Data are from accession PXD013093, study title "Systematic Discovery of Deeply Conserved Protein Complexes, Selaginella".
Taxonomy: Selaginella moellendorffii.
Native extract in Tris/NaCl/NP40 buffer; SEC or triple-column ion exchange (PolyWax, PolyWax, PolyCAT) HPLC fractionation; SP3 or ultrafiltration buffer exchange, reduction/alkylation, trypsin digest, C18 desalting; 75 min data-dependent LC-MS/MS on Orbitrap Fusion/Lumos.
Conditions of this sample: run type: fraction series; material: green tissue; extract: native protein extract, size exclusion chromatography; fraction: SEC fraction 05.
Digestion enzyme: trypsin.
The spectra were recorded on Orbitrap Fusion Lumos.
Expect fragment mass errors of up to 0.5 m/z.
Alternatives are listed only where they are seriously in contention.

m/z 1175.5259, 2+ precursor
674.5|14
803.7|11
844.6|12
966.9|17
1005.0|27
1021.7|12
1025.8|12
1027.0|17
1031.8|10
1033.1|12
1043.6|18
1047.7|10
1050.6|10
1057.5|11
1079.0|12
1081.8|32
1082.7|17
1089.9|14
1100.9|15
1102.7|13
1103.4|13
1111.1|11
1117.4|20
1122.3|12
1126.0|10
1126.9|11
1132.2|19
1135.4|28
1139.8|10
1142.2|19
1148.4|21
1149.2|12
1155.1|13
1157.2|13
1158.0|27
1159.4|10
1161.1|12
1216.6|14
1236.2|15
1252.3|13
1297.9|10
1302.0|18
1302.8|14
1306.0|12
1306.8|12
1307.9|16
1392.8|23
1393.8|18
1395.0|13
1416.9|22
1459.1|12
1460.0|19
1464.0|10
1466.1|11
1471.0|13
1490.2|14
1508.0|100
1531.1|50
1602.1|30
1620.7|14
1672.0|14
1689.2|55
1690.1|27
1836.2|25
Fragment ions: y8 (803.7), y9 +Y (966.9), y10 +D (1081.8), y12 +GY (1302.0), y13 +D (1416.9), y14 +N (1531.1), y15 +A (1602.1), y16 +S (1689.2), y17 +F (1836.2), b11-H2O (1031.8), y21++ or b12-NH3 (1089.9), y10 isotope (1082.7), y12 isotope (1302.8), y16 isotope (1690.1)
Best candidate: DGAVTAFSANDGYDYEGGSNVLK (0.99)
Formula: C101H148N26O39
Bond coverage: 9 of 22
From protein: Eukaryotic translation initiation factor 3 subunit L (SELMODRAFT_146079, D8RD49)
Location: 208-230
Protein's organism: Selaginella moellendorffii
Precursor neutral mass: 2349.037 Da